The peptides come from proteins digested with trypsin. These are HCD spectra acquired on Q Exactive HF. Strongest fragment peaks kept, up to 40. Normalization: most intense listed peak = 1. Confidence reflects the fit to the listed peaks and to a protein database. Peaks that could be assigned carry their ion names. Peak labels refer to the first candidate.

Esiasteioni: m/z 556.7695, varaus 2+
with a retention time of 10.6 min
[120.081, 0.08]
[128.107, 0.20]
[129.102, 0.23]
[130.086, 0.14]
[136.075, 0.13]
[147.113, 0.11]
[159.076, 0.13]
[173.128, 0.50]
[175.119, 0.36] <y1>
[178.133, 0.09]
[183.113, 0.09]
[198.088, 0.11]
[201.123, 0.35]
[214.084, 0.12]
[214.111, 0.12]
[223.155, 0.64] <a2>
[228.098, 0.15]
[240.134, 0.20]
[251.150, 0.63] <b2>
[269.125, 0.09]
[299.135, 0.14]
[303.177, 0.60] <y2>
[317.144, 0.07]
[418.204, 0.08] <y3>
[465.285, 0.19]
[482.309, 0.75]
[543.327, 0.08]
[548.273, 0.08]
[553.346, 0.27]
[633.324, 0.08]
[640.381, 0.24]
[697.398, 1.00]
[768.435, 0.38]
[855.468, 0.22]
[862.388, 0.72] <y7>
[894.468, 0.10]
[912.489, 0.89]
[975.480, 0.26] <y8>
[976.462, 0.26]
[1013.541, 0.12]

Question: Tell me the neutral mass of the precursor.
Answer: (m/z − 1.00728) × 2 = 1111.524 Da.

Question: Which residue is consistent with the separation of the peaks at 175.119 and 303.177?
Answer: Observed 128.058, residue mass 128.059, matched to glutamine (Q).

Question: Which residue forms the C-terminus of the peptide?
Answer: Arginine [R].

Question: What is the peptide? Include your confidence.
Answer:
- HLSLEDDQR	0.99